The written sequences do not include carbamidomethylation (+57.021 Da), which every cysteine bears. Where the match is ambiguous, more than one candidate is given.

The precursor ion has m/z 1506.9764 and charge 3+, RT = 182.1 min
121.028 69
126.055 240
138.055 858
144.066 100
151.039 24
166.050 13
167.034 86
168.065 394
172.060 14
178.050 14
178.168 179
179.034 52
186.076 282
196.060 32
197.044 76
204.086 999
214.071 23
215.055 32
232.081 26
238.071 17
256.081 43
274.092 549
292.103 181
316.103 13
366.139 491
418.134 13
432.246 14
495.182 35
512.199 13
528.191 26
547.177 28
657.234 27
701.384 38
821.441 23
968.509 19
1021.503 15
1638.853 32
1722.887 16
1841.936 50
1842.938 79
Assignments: nothing assigned
ID: unknown

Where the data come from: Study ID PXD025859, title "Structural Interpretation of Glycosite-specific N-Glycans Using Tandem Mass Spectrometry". Sample details: organism: Mus musculus; material: brain; treatment: untreated; extract: C18 desalting, MAX then HILIC glycopeptide enrichment. Peptides were generated by digestion with trypsin. These are HCD spectra acquired on Orbitrap Fusion Lumos.